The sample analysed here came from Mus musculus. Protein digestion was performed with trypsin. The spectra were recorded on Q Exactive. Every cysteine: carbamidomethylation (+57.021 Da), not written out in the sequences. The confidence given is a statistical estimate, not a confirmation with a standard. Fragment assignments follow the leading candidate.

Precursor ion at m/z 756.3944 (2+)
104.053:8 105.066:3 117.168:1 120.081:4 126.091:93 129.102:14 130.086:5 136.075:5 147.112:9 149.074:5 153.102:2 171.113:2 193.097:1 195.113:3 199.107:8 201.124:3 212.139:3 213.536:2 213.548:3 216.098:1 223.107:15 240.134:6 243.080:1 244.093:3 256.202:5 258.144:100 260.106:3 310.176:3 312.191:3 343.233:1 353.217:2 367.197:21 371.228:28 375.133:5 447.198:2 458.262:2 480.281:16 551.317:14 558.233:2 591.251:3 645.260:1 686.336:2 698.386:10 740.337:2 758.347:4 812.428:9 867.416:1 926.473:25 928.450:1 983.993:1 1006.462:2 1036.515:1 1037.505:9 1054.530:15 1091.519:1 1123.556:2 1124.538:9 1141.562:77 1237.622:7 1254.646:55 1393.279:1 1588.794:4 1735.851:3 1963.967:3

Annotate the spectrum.
147.11	y1 +K
310.18	y2 +Y
367.20	y3 +G
480.28	y4 +L
551.32	y5 +A
698.39	y6 +F
812.43	y7 +N
926.47	y8 +N
1054.53	y9 +Q
1141.56	y10 +S
1254.65	y11 +L
258.14	b2 +SK(+42.01)
371.23	b3 +L
458.26	b4 +S
129.10	y1-18
130.09	y1-17
1037.51	y9-17
1123.56	y10-18
1124.54	y10-17
1237.62	y11-17
240.13	b2-18
353.22	b3-18
343.23	a3
171.11	int LG
201.12	int LS
216.10	int SQ
447.20	int NNFA
120.08	imm(F)
126.09	imm(K(ac)-17)
136.08	imm(Y)

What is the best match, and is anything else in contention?
SK(+42.01)LSQNNFALGYK [0.99]

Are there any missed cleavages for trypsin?
None.